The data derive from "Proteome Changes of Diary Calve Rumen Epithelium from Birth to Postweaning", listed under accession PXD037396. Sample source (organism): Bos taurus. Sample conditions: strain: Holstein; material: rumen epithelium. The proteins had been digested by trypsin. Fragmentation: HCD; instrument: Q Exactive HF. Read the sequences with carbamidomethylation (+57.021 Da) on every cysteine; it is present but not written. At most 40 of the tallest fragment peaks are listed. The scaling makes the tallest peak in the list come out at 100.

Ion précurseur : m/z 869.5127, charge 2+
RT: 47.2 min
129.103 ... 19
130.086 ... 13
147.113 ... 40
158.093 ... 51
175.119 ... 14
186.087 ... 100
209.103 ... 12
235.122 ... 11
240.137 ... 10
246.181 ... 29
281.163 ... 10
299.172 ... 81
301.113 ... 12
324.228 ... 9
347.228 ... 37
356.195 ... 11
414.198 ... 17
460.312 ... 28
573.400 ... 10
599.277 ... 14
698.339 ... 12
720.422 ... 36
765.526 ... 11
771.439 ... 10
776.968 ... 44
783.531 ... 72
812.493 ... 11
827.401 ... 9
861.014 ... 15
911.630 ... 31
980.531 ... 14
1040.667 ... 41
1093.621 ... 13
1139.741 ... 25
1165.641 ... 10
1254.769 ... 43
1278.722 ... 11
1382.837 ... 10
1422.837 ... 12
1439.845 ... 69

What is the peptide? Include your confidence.
NALGQDVEKPLILTVK
Conf.: confident, 99%

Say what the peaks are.
129.10  y1-H2O
130.09  y1-NH3
147.11  y1
158.09  a2
186.09  b2
246.18  y2
281.16  b3-H2O
299.17  b3
301.11  GQD internal
324.23  PLI internal
347.23  y3
356.20  b4
414.20  LGQD internal
460.31  y4
573.40  y5
599.28  b6
698.34  b7
720.42  y13 2+
765.53  y7-H2O
776.97  y14 2+
783.53  y7
812.49  y15 2+
827.40  b8
911.63  y8
1040.67  y9
1139.74  y10
1165.64  b11
1254.77  y11
1278.72  b12
1382.84  y12
1422.84  y13-NH3
1439.85  y13

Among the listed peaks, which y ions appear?
y1, y2, y3, y4, y5, y7, y8, y9, y10, y11, y12, y13, y14 and y15.